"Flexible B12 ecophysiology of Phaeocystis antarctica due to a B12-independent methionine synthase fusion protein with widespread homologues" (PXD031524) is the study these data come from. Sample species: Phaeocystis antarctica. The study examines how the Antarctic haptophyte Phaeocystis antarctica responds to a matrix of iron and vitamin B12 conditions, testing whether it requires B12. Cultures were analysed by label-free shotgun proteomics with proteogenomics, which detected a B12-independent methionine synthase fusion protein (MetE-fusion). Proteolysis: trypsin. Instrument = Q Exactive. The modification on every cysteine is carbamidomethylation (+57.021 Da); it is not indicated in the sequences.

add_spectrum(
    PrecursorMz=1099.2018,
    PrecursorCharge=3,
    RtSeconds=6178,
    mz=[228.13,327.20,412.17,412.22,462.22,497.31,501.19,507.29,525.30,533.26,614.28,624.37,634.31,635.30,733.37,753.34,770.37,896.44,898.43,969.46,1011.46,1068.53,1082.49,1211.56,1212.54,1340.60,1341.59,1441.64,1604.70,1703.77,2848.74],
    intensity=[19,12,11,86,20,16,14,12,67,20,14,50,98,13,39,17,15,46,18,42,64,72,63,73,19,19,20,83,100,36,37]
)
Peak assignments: 228.13 int(VQ) | 327.20 int(NLV) | 412.22 int(PSLN) | 462.22 y4 | 501.19 b5 | 525.30 int(PSLNL) | 533.26 y5 | 614.28 b6 | 624.37 int(PSLNLV) | 634.31 y6 | 733.37 y7 | 753.34 b8-NH3 | 770.37 b8 | 896.44 y8 | 898.43 b9 | 969.46 b10 | 1011.46 y9 | 1068.53 b11 | 1082.49 y10 | 1211.56 y11 | 1340.60 y12 | 1441.64 y13 | 1604.70 y14 | 1703.77 y15
Best hit: ANADELGVQAVPSLNLVYTEEADYVTADEAK
Estimated confidence: confident
Molecular formula: C143H223N35O54; Theoretical neutral mass: 3294.5780 Da; Precursor mass error: +1.7 ppm; Bonds covered: 18 of 30; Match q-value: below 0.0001; Neutral mass: 3294.584 Da